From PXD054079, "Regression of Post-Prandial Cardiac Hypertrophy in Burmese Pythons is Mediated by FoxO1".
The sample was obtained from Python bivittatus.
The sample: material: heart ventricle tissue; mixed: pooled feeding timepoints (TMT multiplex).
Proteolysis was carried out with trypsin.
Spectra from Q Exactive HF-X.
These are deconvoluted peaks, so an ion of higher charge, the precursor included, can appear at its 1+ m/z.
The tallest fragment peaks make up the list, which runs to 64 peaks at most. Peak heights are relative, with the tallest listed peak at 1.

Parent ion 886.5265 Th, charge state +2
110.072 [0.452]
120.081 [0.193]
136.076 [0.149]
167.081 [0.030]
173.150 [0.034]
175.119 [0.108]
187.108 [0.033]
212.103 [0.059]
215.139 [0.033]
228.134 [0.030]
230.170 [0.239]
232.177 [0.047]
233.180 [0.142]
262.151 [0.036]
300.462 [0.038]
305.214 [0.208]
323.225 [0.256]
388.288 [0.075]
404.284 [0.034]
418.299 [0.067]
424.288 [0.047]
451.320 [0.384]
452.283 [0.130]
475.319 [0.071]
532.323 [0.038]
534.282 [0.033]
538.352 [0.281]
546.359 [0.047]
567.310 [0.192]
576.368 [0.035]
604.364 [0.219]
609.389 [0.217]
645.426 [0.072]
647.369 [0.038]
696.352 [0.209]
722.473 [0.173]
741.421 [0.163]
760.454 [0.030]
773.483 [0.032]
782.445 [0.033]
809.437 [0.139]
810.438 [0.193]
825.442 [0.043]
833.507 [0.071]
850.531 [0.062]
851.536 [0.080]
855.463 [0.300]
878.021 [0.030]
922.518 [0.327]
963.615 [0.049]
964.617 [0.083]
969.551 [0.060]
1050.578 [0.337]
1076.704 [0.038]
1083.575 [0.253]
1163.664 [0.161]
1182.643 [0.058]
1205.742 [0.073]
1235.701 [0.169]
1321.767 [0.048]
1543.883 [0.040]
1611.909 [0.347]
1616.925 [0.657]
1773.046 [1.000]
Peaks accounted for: 451.320: y1; 1050.578: b6; 922.518: b5; 538.352: y2; 609.389: y3; 696.352: b3; 305.214: cleaved tag; 120.081: Imm-F; 567.310: b2; 722.473: y4; 1163.664: b7; 809.437: b4; 452.283: b1; 1205.742: y8; 833.507: y5-NH3; 850.531: y5; 963.615: y6; 424.288: a1; 1076.704: y7
Hits:
1) (tmtpro)-FDELLQLASK(tmtpro) [99%]
Elemental formula: C69[13C]14H136N14[15N]4O23
Explained intensity: 35%
Bond coverage: 9 of 9
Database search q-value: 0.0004
Protein's organism: Python bivittatus
Precursor neutral mass: 1771.038 Da
Stretches of unproven order: none